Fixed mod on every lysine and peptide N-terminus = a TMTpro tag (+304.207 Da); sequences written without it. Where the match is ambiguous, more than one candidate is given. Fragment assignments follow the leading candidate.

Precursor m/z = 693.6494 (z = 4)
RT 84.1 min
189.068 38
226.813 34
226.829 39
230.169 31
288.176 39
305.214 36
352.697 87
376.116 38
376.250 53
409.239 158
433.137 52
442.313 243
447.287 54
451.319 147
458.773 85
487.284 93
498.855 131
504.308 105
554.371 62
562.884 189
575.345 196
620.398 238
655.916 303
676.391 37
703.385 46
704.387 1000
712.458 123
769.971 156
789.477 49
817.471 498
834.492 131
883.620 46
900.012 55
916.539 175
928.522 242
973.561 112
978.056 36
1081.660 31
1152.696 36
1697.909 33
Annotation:
451.319	y1
883.620	y2
442.313	y2(2+)
498.855	y3(2+)
562.884	y4(2+)
620.398	y5(2+)
655.916	y6(2+)
712.458	y7(2+)
769.971	y8(2+)
834.492	y9(2+)
900.012	y10(2+)
928.522	y11(2+)
978.056	y12(2+)
376.250	b1
447.287	b2
504.308	b3
575.345	b4
704.387	b5
817.471	b6
916.539	b7
973.561	b8
554.371	y4-17(2+)
676.391	a5
789.477	a6
189.068	internal GM
376.116	internal MED
433.137	internal GMED
305.214	tag ion
Putative peptide: AAGAELVGMEDLADQIKK
Confidence: 99%
Modifications: only the fixed ones; Chemical formula: C103[13C]21H210N24[15N]6O37S; Precursor error: -1.3 ppm; Share of listed intensity explained: 86%; Cleavages seen: 17 of 17; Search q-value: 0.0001; Neutral mass: 2770.568 Da

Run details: The protease used was trypsin. What were the spectra measured on? Orbitrap Fusion Lumos.